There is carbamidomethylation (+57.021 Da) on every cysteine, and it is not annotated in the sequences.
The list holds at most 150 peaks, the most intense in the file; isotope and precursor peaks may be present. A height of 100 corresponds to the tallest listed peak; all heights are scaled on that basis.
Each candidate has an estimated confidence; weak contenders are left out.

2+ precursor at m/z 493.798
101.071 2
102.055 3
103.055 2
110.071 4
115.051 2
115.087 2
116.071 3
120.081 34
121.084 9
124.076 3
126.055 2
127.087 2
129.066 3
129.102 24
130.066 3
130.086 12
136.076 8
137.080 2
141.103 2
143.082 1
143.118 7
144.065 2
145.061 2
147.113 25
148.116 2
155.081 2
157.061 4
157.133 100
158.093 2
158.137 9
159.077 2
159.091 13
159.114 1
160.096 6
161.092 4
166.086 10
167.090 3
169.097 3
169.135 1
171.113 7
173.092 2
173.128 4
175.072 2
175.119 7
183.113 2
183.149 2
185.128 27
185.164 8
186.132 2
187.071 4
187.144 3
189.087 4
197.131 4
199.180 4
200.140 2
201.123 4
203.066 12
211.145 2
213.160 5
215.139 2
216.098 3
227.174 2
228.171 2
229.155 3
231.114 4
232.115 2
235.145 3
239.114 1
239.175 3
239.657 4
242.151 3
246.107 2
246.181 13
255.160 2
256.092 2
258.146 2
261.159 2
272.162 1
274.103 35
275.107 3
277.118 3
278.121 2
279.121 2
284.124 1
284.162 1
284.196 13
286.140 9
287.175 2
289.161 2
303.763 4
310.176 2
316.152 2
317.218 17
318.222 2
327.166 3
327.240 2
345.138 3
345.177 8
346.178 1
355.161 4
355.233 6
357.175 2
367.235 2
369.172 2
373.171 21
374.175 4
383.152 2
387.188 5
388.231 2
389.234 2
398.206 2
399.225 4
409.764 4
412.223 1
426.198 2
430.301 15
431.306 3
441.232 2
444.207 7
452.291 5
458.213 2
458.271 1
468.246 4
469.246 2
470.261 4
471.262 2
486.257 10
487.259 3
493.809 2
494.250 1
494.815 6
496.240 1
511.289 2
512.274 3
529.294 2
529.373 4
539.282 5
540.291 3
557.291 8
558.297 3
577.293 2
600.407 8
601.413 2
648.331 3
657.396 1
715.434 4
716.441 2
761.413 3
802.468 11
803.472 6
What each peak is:
147.113	y(1)
246.181	y(2)
317.218	y(3)
430.301	y(4)
529.373	y(5)
600.407	y(6)
715.434	y(7)
802.468	y(8)
185.128	b(2)
272.162	b(3)
387.188	b(4)
557.291	b(6)
129.102	y(1)-H2O
130.086	y(1)-NH3
228.171	y(2)-H2O
229.155	y(2)-NH3
369.172	b(4)-H2O
539.282	b(6)-H2O
157.133	a(2)
529.294	a(6)
256.092	internal-SDA-H2O
274.103	internal-SDA
284.196	internal-AVL
286.140	internal-DAV
316.152	internal-LSD
355.233	internal-AVLA
373.171	internal-SDAV
399.225	internal-DAVL
148.116	y(1) isotope
158.137	a(2) isotope
186.132	b(2) isotope
275.107	internal-SDA isotope
318.222	y(3) isotope
374.175	internal-SDAV isotope
431.306	y(4) isotope
540.291	b(6)-H2O isotope
558.297	b(6) isotope
601.413	y(6) isotope
716.441	y(7) isotope
803.472	y(8) isotope
Candidates, best first:
#1 ALSDAVLAVK, 99%
PTMs: none; Elemental formula: C44H79N11O14; Matched intensity: 52%; Cleavages seen: 8 of 9; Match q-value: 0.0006; Protein: alpha-glucosidase (Mal-A5, Q5U124); Neutral mass: 985.581 Da

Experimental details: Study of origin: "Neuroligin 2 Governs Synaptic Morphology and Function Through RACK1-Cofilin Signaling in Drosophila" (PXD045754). This sample is of Drosophila melanogaster origin. The study asks how Drosophila Neuroligin 2 (DNlg2) controls F-actin assembly at the neuromuscular junction. Mass spectrometry was used to find DNlg2-interacting proteins. One experiment used GFP-Trap pull-down of EGFP-tagged DNlg2 against a GFP-only control. The other used GST pull-downs of the extracellular and intracellular DNlg2 fragments incubated with adult fly head lysate. Protease for the digest: trypsin. Spectra were acquired by HCD fragmentation; the instrument was Q Exactive.